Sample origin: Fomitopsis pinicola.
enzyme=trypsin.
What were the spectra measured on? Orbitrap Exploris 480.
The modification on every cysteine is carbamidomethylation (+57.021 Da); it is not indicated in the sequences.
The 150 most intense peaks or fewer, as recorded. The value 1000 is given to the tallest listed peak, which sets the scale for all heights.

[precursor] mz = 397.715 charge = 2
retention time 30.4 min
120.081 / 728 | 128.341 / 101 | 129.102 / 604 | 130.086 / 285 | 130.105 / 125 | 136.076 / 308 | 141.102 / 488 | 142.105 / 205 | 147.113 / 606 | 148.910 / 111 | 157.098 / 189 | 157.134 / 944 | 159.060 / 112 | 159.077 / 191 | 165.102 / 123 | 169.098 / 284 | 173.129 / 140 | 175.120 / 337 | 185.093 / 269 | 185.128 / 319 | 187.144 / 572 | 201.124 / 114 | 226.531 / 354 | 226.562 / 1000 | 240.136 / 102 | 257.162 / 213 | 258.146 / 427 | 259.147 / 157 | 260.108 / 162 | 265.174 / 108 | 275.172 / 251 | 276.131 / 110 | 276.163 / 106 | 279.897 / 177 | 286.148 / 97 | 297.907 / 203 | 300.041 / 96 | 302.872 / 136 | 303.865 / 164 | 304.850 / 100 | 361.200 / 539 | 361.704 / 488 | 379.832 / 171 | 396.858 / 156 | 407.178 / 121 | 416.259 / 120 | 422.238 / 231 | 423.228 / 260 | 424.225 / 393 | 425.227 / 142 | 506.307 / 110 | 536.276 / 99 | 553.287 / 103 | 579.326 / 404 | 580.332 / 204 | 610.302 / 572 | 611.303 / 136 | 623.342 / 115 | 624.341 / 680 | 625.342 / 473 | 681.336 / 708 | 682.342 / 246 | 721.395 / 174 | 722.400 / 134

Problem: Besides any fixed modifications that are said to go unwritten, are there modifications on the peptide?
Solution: No, there is none to report.

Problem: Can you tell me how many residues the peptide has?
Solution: The peptide is 7 residues long.

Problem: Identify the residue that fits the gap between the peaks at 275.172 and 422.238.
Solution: The gap is 147.066, which matches phenylalanine (F), residue mass 147.068.

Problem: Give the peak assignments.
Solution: 147.11 = y1, 275.17 = y2, 422.24 = y3, 553.29 = y4, 610.30 = y5, 681.34 = y6, 185.13 = b2, 129.10 = y1-18, 130.09 = y1-17, 257.16 = y2-18, 258.15 = y2-17, 157.13 = a2, 260.11 = internal AGM, 120.08 = Imm-F, 130.11 = y1-18 iso1, 259.15 = y2-17 iso1, 611.30 = y5 iso1, 682.34 = y6 iso1

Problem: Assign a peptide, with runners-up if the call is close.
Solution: LAGMFQK
How sure: 99%